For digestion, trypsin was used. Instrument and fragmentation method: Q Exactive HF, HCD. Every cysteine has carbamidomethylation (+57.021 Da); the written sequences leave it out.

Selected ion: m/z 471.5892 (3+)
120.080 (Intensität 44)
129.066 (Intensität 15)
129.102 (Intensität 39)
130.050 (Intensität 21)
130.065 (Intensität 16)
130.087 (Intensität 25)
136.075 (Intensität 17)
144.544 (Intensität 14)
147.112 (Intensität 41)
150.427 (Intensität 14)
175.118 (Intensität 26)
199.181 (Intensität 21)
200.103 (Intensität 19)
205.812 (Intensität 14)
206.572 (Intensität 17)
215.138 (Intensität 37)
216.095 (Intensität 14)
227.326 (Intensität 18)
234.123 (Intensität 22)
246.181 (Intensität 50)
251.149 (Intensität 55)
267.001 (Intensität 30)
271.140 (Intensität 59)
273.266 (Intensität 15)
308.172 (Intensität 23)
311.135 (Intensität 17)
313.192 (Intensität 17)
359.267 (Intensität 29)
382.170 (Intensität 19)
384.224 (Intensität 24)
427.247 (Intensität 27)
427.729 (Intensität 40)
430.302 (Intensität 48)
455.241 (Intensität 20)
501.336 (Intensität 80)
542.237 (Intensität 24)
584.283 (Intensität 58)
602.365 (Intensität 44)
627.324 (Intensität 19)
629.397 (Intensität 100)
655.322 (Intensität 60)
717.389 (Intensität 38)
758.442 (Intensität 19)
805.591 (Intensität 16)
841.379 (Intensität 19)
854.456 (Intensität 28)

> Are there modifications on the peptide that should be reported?
No reportable modification.

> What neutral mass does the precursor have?
The neutral mass is 1411.746 Da, from (m/z − 1.00728) × 3.

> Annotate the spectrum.
629.40 y(7), 501.34 y(5), 655.32 b(6), 271.14 GAAA internal, 584.28 b(5), 251.15 b(2), 246.18 y(2), 430.30 y(4), 120.08 imm(F), 147.11 y(1), 129.10 y(1)-H2O, 359.27 y(3), 427.25 a(4), 130.09 y(1)-NH3, 308.17 b(3), 455.24 b(4), 841.38 b(8), 627.32 a(6), 200.10 GAA internal, 758.44 y(8), 129.07 GA internal

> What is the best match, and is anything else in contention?
IHGFEAEGAAAIVK
Confidence: secure

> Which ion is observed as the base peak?
The m/z 629.397 peak is y(7), meaning the last 7 residues (GAAAIVK), charge 1+.

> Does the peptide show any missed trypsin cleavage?
No site was missed.